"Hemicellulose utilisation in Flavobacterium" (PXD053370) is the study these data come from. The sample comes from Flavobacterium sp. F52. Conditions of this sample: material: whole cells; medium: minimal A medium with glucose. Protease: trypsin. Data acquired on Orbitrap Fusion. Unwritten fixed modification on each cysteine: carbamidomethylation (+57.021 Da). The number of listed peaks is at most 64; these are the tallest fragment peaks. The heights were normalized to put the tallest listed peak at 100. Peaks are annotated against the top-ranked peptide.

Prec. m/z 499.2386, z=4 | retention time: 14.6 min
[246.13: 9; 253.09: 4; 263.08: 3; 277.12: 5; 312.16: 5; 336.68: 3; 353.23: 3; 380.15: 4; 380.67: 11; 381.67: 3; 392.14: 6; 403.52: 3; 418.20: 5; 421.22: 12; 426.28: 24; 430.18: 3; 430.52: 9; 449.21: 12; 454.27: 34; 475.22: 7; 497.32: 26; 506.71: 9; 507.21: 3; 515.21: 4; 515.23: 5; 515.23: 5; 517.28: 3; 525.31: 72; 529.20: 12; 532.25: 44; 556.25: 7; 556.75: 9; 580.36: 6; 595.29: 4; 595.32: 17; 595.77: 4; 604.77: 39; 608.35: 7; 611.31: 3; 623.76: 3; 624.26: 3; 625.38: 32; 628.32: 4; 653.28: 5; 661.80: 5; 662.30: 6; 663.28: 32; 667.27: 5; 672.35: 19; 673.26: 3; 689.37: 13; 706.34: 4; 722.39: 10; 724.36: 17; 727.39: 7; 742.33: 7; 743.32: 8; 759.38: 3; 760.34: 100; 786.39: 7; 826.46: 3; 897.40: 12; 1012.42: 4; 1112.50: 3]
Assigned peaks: 418.20 = y4, 475.22 = y5, 532.25 = y6, 663.28 = y7, 760.34 = y8, 380.67 = y8(2+), 897.40 = y9, 449.21 = y9(2+), 1012.42 = y10, 506.71 = y10(2+), 556.25 = y11(2+), 604.77 = y12(2+), 403.52 = y12(3+), 661.80 = y13(2+), 454.27 = b4, 525.31 = b5, 672.35 = b6, 336.68 = b6(2+), 786.39 = b7, 742.33 = y8-H2O, 743.32 = y8-NH3, 595.77 = y12-H2O(2+), 653.28 = y13-NH3(2+), 608.35 = b6-CH4SO, 722.39 = b7-CH4SO, 426.28 = a4, 497.32 = a5, 253.09 = int DH, 353.23 = int RPV, 529.20 = int PMGGGE, 556.75 = y11(2+)+i, 662.30 = y13(2+)+i
Proposed peptide: TRPVAM(ox)NPVDHPMGGGEGR, probability 0.99
Modifications: oxidation on M6 | Share of listed intensity explained: 72% | Precursor neutral mass: 1992.925 Da